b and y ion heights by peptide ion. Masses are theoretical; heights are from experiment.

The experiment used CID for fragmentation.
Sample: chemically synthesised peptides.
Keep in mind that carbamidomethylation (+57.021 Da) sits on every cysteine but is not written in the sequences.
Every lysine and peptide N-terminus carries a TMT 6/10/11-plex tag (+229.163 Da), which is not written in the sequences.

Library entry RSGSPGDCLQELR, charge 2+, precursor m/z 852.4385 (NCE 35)
-----
'288.203' '140' [y2]
'386.271' '60' [b1]
'443.733' '30' [b7^2]
'530.325' '10' [b3]
'545.304' '10' [y4]
'616.290' '10' [y11^2]
'617.357' '50' [b4]
'644.319' '60' [b10^2]
'658.388' '20' [y5]
'708.841' '90' [b11^2]
'714.410' '20' [b5]
'765.383' '130' [b12^2]
'771.431' '40' [b6]
'818.419' '999' [y6]
'886.458' '889' [b7]
'933.446' '10' [y7]
'990.467' '20' [y8]
'1087.520' '90' [y9]
'1159.573' '10' [b9]
'1174.552' '20' [y10]
'1231.574' '50' [y11]
'1287.631' '40' [b10]
'1318.606' '160' [y12]
'1416.674' '330' [b11]
'1529.758' '130' [b12]
-----

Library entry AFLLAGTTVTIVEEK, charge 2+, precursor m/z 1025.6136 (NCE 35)
-----
'301.207' '180' [b1]
'376.276' '250' [y1]
'448.276' '450' [b2]
'505.318' '310' [y2]
'561.360' '999' [b3]
'574.342' '20' [y8^2]
'634.361' '160' [y3]
'674.444' '819' [b4]
'688.895' '210' [y11^2]
'733.429' '370' [y4]
'745.481' '639' [b5]
'802.502' '360' [b6]
'846.513' '200' [y5]
'875.514' '70' [y14^2]
'903.550' '330' [b7]
'947.561' '370' [y6]
'1004.598' '300' [b8]
'1046.630' '280' [y7]
'1103.666' '160' [b9]
'1147.677' '350' [y8]
'1204.714' '240' [b10]
'1248.725' '400' [y9]
'1305.746' '789' [y10]
'1317.798' '20' [b11]
'1376.783' '799' [y11]
'1416.866' '100' [b12]
'1489.867' '380' [y12]
'1545.909' '60' [b13]
'1602.952' '140' [y13]
'1674.952' '50' [b14]
'1750.020' '110' [y14]
-----

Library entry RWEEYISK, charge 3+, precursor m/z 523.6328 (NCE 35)
-----
'188.642' '20' [y1^2]
'193.639' '30' [b1^2]
'286.679' '30' [b2^2]
'288.700' '20' [y3^2]
'351.200' '220' [b3^2]
'376.276' '410' [y1]
'386.271' '80' [b1]
'415.722' '669' [b4^2]
'434.753' '50' [y5^2]
'463.308' '999' [y2]
'497.253' '629' [b5^2]
'499.274' '140' [y6^2]
'553.795' '290' [b6^2]
'572.351' '30' [b2]
'576.392' '280' [y3]
'592.313' '10' [y7^2]
'597.311' '120' [b7^2]
'701.393' '50' [b3]
'739.455' '270' [y4]
'830.436' '60' [b4]
'868.498' '70' [y5]
'993.499' '80' [b5]
'1106.583' '30' [b6]
-----

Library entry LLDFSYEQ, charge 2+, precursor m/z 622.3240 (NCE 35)
-----
'276.119' '180' [y2]
'343.254' '20' [b1]
'439.182' '110' [y3]
'456.338' '60' [b2]
'526.214' '100' [y4]
'571.365' '80' [b3]
'673.283' '40' [y5]
'718.434' '160' [b4]
'788.310' '50' [y6]
'805.466' '280' [b5]
'901.394' '10' [y7]
'968.529' '849' [b6]
'1097.572' '999' [b7]
-----

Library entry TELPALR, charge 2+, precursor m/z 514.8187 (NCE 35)
-----
'175.119' '360' [y1]
'228.650' '30' [y4^2]
'288.203' '30' [y2]
'331.218' '120' [b1]
'359.240' '20' [y3]
'456.293' '240' [y4]
'460.260' '619' [b2]
'569.377' '629' [y5]
'573.345' '829' [b3]
'670.397' '50' [b4]
'698.420' '200' [y6]
'741.434' '999' [b5]
'854.518' '569' [b6]
-----

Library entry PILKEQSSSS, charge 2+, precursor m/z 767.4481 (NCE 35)
-----
'327.223' '21' [b1]
'367.146' '11' [y4]
'440.307' '255' [b2]
'495.205' '21' [y5]
'520.349' '446' [b5^2]
'553.391' '191' [b3]
'584.379' '606' [b6^2]
'624.247' '32' [y6]
'627.895' '542' [b7^2]
'671.411' '553' [b8^2]
'714.927' '999' [b9^2]
'910.649' '96' [b4]
'981.505' '298' [y7]
'1039.692' '85' [b5]
'1094.589' '276' [y8]
'1167.750' '32' [b6]
'1207.673' '64' [y9]
'1254.782' '21' [b7]
'1341.814' '21' [b8]
-----

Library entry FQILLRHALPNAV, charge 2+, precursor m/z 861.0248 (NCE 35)
-----
'303.166' '10' [y3]
'377.239' '100' [b1]
'400.219' '220' [y4]
'495.796' '10' [y9^2]
'500.829' '80' [b6^2]
'505.297' '200' [b2]
'513.303' '80' [y5]
'569.358' '140' [b7^2]
'584.340' '20' [y6]
'604.877' '380' [b8^2]
'618.381' '190' [b3]
'661.419' '999' [b9^2]
'672.909' '20' [y12^2]
'709.945' '80' [b10^2]
'721.399' '90' [y7]
'731.465' '220' [b4]
'766.967' '729' [b11^2]
'802.485' '829' [b12^2]
'844.549' '200' [b5]
'877.500' '170' [y8]
'990.584' '190' [y9]
'1000.651' '180' [b6]
'1103.668' '220' [y10]
'1137.709' '80' [b7]
'1208.747' '240' [b8]
'1216.752' '160' [y11]
'1321.831' '829' [b9]
'1344.811' '140' [y12]
-----

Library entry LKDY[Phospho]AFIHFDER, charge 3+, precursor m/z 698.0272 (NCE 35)
-----
'304.162' '280' [y2]
'343.254' '20' [b1]
'350.760' '10' [b2^2]
'408.273' '160' [b3^2]
'408.704' '50' [y6^2]
'419.188' '10' [y3]
'529.788' '20' [b4^2]
'565.307' '30' [b5^2]
'566.257' '30' [y4]
'638.841' '150' [b6^2]
'703.316' '20' [y5]
'763.912' '90' [b8^2]
'815.539' '40' [b3]
'816.400' '50' [y6]
'837.446' '40' [b9^2]
'875.414' '20' [y11^2]
'894.960' '999' [b10^2]
'959.481' '70' [b11^2]
'963.468' '20' [y7]
'1034.505' '10' [y8]
'1276.674' '10' [b6]
'1277.535' '40' [y9]
'1389.758' '30' [b7]
-----

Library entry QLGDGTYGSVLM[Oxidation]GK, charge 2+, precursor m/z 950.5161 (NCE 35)
-----
'358.229' '166' [b1]
'433.297' '83' [y2]
'471.313' '83' [b2]
'629.339' '83' [y10^2]
'643.361' '999' [b4]
'801.430' '83' [b6]
'1207.616' '83' [b10]
'1257.671' '500' [y10]
'1320.700' '83' [b11]
'1429.719' '83' [y12]
-----